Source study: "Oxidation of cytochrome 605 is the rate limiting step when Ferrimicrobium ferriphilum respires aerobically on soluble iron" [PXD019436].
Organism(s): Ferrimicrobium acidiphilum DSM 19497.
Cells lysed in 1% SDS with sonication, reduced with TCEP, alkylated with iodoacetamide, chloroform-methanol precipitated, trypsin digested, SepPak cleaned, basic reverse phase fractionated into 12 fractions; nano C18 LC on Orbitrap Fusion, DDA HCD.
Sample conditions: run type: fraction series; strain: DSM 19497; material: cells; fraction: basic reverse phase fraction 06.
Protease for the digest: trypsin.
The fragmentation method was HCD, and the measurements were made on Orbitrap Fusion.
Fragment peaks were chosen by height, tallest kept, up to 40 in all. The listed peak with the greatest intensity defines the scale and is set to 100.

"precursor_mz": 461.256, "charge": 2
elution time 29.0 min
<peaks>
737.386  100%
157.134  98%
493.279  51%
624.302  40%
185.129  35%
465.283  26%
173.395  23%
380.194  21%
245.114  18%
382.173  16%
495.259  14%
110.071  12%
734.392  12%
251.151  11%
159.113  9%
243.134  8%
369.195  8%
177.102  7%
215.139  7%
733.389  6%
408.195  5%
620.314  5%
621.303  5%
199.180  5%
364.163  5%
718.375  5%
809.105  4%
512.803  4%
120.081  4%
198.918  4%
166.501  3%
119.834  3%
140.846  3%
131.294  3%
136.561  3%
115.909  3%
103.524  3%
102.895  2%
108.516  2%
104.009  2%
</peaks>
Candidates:
  AIIELHPE (prob. 0.99)
Modified residues: none
Share of listed intensity explained: 74%
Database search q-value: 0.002
Protein's organism: Ferrimicrobium acidiphilum
Neutral mass: 920.497 Da
Residues whose order the peaks leave open: A1-I2, P7-E8
Peak annotations:
245.114 y2
382.173 y3
495.259 y4
624.302 y5
737.386 y6
369.195 y6^2+
185.129 b2
364.163 y3-H2O
157.134 a2
215.139 internal-IE-CO
243.134 internal-IE
251.151 internal-LH
380.194 internal-ELH
493.279 internal-IELH
110.071 Imm-H